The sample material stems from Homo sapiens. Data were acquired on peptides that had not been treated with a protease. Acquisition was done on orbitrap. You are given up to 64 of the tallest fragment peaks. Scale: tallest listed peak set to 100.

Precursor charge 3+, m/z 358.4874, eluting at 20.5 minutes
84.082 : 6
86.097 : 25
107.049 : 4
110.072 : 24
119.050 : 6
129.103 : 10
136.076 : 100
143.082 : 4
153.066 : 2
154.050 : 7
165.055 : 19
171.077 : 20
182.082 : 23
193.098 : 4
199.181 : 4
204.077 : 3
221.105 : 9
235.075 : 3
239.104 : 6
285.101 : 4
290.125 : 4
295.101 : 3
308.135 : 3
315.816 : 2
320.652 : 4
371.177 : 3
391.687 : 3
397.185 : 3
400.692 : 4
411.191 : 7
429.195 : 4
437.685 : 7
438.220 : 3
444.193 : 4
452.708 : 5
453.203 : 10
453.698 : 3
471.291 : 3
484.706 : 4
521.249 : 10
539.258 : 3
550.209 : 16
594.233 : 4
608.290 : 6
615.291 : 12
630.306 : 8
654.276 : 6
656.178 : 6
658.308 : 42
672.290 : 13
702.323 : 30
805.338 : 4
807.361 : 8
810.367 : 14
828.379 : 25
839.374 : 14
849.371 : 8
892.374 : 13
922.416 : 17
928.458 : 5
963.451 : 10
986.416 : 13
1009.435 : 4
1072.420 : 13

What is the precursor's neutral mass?
Result 1072.440 Da; calc: (m/z − 1.00728) × 3.

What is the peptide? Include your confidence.
SM(ox)HSGRYGY (confidence 99%)

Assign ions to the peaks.
182.082 -> y1; 239.104 -> y2; 615.291 -> y5; 702.323 -> y6; 839.374 -> y7; 986.416 -> y8; 235.075 -> b2; 672.290 -> b6; 892.374 -> b8; 411.191 -> y7-H2O 2+; 922.416 -> y8-CH4SO; 484.706 -> y8-H2O 2+; 171.077 -> b2-CH4SO; 308.135 -> b3-CH4SO; 608.290 -> b6-CH4SO; 654.276 -> b6-H2O; 828.379 -> b8-CH4SO; 437.685 -> b8-H2O 2+; 285.101 -> internal M(ox)H; 438.220 -> internal HSGR; 110.072 -> imm H; 136.076 -> imm Y

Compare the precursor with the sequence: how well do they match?
The expected m/z is 358.4872, making the error +0.7 ppm.

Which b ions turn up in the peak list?
b2, b6 and b8.